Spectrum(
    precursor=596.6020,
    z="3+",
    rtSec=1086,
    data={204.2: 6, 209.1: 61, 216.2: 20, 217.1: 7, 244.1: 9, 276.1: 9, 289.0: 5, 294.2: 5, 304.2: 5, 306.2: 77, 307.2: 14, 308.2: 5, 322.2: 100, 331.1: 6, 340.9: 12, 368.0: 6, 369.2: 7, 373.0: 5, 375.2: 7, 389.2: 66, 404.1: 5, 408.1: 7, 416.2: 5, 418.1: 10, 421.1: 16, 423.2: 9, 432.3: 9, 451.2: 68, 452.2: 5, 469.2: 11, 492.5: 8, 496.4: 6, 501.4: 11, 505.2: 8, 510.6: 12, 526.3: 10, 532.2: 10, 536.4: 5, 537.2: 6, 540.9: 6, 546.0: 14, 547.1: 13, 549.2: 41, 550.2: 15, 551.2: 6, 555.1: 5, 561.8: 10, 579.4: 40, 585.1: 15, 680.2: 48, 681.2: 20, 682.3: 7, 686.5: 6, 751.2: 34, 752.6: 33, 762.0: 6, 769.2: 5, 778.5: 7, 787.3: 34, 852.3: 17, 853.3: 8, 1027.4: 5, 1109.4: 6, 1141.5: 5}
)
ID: SKSDKTDSSTAMQDMR
Confidence: 99%
Chemical formula: C68H118N22O30S2; Monoisotopic mass: 1786.7826 Da; Intensity explained: 36%; Cleavages seen: 9 of 15; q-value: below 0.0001; Protein match: Uncharacterized protein YtxH (ytxH, P40780); Residues: 99-114
Fragment annotation:
y2 +MR: 306.2
y3 +D: 421.1
y4 +Q: 549.2
y5 +M: 680.2
y6 +A: 751.2
y7 +T: 852.3
y10 +DSS: 1141.5
y14^2: 787.3
b2 +SK: 216.2
b4 +SD: 418.1
b9^2: 469.2
y2-17: 289.0
y3-17: 404.1
y4-17: 532.2
b8-18^2: 416.2
y4 isotope: 550.2
y5 isotope: 681.2
y7 isotope: 853.3

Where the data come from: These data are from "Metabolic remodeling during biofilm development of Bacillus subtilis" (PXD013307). Sample species: Bacillus subtilis subsp. subtilis NCIB 3610 = ATCC 6051 = DSM 10. Protein cleavage by trypsin. Fragmentation by HCD. MS2 resolution: low (0.5 m/z tolerance).